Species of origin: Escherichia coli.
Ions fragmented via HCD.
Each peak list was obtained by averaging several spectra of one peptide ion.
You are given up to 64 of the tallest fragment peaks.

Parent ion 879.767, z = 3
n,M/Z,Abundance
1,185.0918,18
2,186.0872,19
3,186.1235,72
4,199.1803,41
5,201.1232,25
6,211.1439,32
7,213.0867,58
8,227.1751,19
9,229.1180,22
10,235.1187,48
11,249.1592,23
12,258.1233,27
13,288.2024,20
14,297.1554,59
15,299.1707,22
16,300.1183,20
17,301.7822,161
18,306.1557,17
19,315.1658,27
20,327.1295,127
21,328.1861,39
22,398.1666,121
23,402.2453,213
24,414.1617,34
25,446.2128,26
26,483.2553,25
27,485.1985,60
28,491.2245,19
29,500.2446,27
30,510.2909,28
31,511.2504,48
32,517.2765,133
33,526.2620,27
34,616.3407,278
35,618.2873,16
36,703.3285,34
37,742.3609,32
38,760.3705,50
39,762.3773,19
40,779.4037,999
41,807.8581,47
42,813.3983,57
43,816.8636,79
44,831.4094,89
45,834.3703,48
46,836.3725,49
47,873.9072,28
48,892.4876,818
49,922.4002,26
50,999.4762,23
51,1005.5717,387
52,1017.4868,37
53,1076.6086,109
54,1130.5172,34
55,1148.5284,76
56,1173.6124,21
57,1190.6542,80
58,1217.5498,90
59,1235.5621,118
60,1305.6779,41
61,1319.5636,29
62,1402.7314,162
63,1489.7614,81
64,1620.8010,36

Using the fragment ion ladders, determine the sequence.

At charge 3+, a precursor m/z of 879.767 gives a neutral mass of 2636.279 Da.

y ladder (C-terminus first), start = water + proton (19.018):
y2 288.2024: +269.1846 = a gap (could be L/I + R, in either order)
y3 402.2453: +114.0429 = N
y4 517.2765: +115.0312 = D
y5 616.3407: +99.0642 = V
y6 779.4037: +163.0630 = Y
y7 892.4876: +113.0839 = L/I
y8 1005.5717: +113.0841 = L/I
y9 1076.6086: +71.0369 = A
y10 1190.6542: +114.0456 = N
y11 1305.6779: +115.0237 = D
y12 1402.7314: +97.0535 = P
y13 1489.7614: +87.0300 = S
y14 1620.8010: +131.0396 = M
From the end of the y ladder to the whole peptide (MH+): 1016.49 = an unresolved gap

b series, read from the N-terminus, beginning at a proton (1.007):
b 315.1658: +314.1585 = a gap (could be K + W, in either order)
b 526.2620: +211.0962 = a gap (could be N + P, in either order)
b 760.3705: +234.1085 = a gap (could be A + Y, or F + S, or H + P, in either order)
b 831.4094: +71.0389 = A
b 1017.4868: +186.0774 = W
b 1148.5284: +131.0416 = M
b 1235.5621: +87.0337 = S

Together the steps give <gap 314.1585><gap 211.0962><gap 234.1085>AWMSPDNALLYVDN<gap 269.1846>, with each open stretch written as its mass. Read L as L or I.

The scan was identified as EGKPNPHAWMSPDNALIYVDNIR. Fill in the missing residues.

314.1585 Da is EGK, whose residues add up to 314.159.
211.0962 Da is PN, whose residues add up to 211.096.
234.1085 Da is PH, whose residues add up to 234.112.
269.1846 Da is IR, whose residues add up to 269.185.
Peptide mass: 2636.281 Da (calculated).

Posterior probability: 0.99
Peak labels: {"y2": 288.2024, "y3": 402.2453, "y4": 517.2765, "y5": 616.3407, "y6": 779.4037, "y7": 892.4876, "y8": 1005.5717, "y9": 1076.6086, "y10": 1190.6542, "y11": 1305.6779, "y12": 1402.7314, "y13": 1489.7614, "y14": 1620.8010, "b3": 315.1658, "b5": 526.2620, "b7": 760.3705, "b8": 831.4094, "b9": 1017.4868, "b10": 1148.5284, "b11": 1235.5621, "b11++": 618.2873, "b15++": 816.8636, "y4-NH3": 500.2446, "y6-NH3": 762.3773, "b3-H2O": 297.1554, "b7-H2O": 742.3609, "b8-H2O": 813.3983, "b9-H2O": 999.4762, "b10-H2O": 1130.5172, "b11-H2O": 1217.5498, "b15-H2O++": 807.8581, "int SP": 185.0918, "int NA": 186.0872, "int GK": 186.1235, "int LI-CO": 199.1803, "int PD": 213.0867, "int LI": 227.1751, "int PH": 235.1187, "int AW": 258.1233, "int NAL": 299.1707, "int SPD": 300.1183, "int PHA": 306.1557, "int PDN": 327.1295, "int PDNA": 398.1666, "int SPDN": 414.1617, "int PNPH": 446.2128, "int PDNAL": 511.2504, "int PNPHAW": 703.3285}